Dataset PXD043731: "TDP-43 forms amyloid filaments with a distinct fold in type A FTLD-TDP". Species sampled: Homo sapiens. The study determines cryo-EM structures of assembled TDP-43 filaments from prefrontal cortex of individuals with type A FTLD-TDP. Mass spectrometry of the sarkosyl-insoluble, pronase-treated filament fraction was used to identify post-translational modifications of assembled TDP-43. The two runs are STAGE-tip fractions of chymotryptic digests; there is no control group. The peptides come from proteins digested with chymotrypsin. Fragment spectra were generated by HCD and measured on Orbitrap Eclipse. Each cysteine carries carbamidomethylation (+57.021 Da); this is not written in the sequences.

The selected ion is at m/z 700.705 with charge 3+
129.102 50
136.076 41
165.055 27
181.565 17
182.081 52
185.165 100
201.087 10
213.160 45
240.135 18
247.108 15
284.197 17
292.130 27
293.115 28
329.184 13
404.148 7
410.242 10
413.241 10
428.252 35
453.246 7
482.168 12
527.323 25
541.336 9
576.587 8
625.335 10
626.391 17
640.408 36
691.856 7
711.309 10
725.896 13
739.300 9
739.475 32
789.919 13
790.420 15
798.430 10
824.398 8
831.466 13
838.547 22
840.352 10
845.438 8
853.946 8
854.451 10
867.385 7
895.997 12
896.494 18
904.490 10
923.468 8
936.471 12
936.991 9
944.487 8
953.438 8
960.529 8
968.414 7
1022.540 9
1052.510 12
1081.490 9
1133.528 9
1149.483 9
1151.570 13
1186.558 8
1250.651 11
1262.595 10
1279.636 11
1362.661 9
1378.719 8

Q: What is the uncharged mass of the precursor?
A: 2099.093 Da, where the mass equals 3 times (m/z − 1.00728).

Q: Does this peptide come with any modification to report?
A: No.

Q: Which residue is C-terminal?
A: Tyrosine [Y].

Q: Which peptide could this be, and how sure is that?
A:
#1 LVAEKVVVITKHNDDEQY (high)

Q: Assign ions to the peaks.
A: {"136.076": "Imm-Y", "182.081": "y1", "185.165": "a2", "201.087": "internal-AE", "213.160": "b2", "284.197": "b3", "292.130": "y2-H2O", "293.115": "y2-NH3", "329.184": "internal-AEK", "413.241": "b4", "428.252": "internal-VAEK", "482.168": "internal-HNDD", "541.336": "b5", "640.408": "b6", "739.475": "b7", "831.466": "b15²⁺", "838.547": "b8", "895.997": "b16²⁺", "896.494": "b16²⁺ iso1", "944.487": "y16²⁺", "1149.483": "y9"}

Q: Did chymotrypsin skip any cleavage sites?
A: Yes, 1: after L1.

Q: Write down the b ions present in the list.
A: b2, b3, b4, b5, b6, b7, b8, b15 and b16.

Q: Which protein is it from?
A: Heat shock protein HSP 90-beta (HSP90AB1, P08238), residues 138 to 155.